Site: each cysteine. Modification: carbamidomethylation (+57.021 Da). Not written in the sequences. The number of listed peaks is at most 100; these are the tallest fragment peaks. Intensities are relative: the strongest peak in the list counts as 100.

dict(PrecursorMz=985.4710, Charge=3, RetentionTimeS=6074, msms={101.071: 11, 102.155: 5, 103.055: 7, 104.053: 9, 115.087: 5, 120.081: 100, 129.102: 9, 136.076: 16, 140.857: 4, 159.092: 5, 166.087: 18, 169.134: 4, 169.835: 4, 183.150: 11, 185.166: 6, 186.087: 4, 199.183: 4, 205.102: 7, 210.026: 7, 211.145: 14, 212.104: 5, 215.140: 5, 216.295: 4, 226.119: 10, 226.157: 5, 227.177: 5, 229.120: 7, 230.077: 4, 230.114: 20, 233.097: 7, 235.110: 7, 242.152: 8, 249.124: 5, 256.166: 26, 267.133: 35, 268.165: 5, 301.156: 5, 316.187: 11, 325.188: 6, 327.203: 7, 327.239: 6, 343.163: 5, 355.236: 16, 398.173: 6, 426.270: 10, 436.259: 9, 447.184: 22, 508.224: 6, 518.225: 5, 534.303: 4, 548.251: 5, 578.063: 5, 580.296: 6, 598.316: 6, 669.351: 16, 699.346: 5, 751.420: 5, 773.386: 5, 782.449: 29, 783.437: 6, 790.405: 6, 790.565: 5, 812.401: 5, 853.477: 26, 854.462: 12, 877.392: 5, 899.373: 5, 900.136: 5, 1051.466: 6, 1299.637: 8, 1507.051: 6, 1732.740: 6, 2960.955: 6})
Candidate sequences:
#1 AALVADQIAPYADFFSFGTNDLTQMTF 0.90
Mods: none; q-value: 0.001; Observed mass: 2953.391 Da; Termini: one end was not made by the enzyme; Order taken from the database: A1-L3, D6-Q7, P10-D13, F14-Q24
Ion assignments:
ion	m/z
y1	166.09
y2	267.13
y3	398.17
b3	256.17
b4	355.24
b5	426.27
b7	669.35
b8	782.45
b9	853.48
b13	1299.64
y2-18	249.12
y4-18	508.22
a2	115.09
a4	327.24
int MT-28	205.10
int TQ-18	212.10
int LT	215.14
int DL	229.12
int ND	230.08
int TQ	230.11
int MT	233.10
int QI	242.15
int NDL	343.16
int PYAD	447.18
imm. Q	101.07
imm. M	104.05
imm. F	120.08
imm. Y	136.08

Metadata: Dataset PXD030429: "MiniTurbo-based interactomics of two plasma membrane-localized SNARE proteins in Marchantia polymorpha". The sample derives from Marchantia polymorpha. The digestion used trypsin. Mass spectrometer Q Exactive, fragmentation HCD.